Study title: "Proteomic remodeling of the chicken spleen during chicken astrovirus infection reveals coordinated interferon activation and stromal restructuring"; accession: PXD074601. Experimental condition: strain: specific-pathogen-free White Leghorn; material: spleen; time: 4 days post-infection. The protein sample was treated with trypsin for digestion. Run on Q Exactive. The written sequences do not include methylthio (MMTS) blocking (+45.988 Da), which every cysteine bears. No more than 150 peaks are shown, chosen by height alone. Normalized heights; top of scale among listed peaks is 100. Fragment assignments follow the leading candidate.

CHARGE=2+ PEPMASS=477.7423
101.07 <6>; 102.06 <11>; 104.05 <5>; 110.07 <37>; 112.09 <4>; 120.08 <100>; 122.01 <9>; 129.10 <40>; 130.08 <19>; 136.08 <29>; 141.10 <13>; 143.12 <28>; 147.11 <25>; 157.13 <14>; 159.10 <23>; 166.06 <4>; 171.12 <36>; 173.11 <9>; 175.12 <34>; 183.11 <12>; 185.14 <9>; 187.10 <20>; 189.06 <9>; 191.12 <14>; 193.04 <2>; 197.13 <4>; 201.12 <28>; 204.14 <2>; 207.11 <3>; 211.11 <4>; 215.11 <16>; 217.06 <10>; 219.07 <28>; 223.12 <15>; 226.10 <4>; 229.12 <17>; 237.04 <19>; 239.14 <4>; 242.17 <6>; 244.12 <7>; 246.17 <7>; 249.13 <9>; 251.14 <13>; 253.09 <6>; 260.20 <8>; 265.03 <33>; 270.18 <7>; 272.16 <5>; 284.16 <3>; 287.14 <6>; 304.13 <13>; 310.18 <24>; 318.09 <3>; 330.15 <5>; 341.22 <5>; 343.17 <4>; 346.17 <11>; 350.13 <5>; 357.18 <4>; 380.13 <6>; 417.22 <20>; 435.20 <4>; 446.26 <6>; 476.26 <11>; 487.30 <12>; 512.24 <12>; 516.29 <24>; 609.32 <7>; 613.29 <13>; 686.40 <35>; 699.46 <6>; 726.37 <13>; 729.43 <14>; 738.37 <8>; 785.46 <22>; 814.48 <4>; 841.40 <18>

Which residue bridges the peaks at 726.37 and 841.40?
Measured gap 115.03 versus residue mass 115.03: a match to aspartate (D).

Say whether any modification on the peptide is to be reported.
The answer is no.

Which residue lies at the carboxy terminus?
That is lysine (K).

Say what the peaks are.
ion	m/z
imm. Y	136.08
y1+	147.11
y2+	310.18
y1-NH3+	130.08
y7+	841.40
y6+	726.37
y5+	613.29
y4+	512.24
b2-H2O+	211.11

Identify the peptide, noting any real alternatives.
{"IDITSDYK": 0.99}

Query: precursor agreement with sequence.
With a calculated m/z of 477.7426, the error comes to -0.6 ppm.

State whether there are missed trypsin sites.
It has none.

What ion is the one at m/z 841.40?
m/z 841.40: y7+, the last 7 residues (DITSDYK), charge 1+.